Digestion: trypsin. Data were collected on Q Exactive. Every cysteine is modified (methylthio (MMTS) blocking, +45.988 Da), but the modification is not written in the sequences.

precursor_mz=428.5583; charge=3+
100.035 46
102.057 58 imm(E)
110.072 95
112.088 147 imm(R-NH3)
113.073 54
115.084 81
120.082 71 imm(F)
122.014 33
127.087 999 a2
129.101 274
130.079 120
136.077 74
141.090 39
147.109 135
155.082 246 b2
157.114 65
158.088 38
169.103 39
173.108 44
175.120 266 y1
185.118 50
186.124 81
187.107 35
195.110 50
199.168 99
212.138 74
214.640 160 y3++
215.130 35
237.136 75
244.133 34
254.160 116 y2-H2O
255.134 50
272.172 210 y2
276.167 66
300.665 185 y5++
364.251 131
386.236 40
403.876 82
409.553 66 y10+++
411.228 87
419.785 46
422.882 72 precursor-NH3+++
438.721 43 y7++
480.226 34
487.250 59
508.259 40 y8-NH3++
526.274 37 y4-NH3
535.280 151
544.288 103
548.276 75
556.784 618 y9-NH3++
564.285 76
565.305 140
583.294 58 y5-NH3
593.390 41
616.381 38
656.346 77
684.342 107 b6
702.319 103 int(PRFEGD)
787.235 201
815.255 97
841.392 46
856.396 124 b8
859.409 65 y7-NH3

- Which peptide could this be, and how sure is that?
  {"GPPRFEGDRPR": "99%"}